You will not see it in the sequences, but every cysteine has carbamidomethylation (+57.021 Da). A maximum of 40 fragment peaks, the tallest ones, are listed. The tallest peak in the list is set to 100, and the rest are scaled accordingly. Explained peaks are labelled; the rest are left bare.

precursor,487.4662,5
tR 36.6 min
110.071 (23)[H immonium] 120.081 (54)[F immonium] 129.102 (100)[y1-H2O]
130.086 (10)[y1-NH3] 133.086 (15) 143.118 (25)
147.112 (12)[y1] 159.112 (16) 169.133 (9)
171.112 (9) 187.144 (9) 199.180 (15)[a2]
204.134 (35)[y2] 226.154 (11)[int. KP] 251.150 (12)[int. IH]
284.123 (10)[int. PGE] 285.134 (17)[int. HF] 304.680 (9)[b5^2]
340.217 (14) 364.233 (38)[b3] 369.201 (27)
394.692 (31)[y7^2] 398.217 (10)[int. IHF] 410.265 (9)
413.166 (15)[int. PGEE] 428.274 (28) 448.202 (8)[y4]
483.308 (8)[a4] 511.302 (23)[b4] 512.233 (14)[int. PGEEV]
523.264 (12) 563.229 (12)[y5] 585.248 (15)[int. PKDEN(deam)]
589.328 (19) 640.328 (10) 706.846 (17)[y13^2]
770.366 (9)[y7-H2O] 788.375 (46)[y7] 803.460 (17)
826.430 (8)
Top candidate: LIHFPVSVKPGEEVIPKDEN(deam)GK (0.90)
Modified residues: deamidation on N20
Chemical formula: C111H177N27O34
Precursor mass error: -0.2 ppm
Matched intensity: 71%
Bond coverage: 9 of 21
Observed mass: 2432.295 Da

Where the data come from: The biological source of the sample is Homo sapiens. Experimental condition: run type: fraction series; strain: HCCLM3; material: cells; health: hepatocellular carcinoma; method: Q Exactive, data-dependent LC-MS/MS. These are HCD spectra.